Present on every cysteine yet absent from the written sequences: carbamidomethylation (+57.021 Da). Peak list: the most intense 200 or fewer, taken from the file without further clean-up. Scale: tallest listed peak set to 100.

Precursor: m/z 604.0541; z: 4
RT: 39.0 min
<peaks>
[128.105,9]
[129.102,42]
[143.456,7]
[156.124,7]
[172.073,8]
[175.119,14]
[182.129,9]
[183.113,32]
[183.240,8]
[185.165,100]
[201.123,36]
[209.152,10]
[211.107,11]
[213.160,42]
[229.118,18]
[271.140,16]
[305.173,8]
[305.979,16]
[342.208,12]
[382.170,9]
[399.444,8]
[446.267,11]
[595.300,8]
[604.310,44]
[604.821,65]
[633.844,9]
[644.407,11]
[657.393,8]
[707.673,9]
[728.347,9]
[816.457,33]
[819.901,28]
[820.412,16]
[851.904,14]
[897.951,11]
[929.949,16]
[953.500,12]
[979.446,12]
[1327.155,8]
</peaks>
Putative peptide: IVEVNGVCM[+15.9949]EGKQHGDVVSAIR
Confidence: strong
Not ruled out: none close
Modified residues: oxidation on M9
Formula: C100H169N31O34S2
Theoretical neutral mass: 2412.1890 Da
Precursor mass error: -0.7 ppm
Explained intensity: 54%
Backbone bonds with an ion: 9 of 21
Protein: Na(+)/H(+) exchange regulatory cofactor NHE-RF1 (NHERF1, O14745)
Residues: 199-220
Fragment annotation: 172.073 (internal-NG), 175.119 (y1), 185.165 (a2), 201.123 (internal-VE-CO), 211.107 (internal-VE-H2O), 213.160 (b2), 229.118 (internal-VE), 271.140 (internal-VNG), 342.208 (b3), 446.267 (y4), 595.300 (b6-NH3), 633.844 (y12²⁺), 644.407 (y6), 816.457 (y8), 819.901 (y15-CH4SO²⁺), 851.904 (y15²⁺), 897.951 (y17-CH4SO²⁺), 929.949 (y17²⁺)

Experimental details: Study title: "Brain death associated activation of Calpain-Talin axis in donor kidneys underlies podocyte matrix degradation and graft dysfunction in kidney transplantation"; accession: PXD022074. Sample organism: Homo sapiens. Experimental condition: run type: fraction series; material: kidney cortex biopsy, pooled; fraction: gel slice 14. Proteolysis was carried out with trypsin. Acquisition instrument: Q Exactive HF.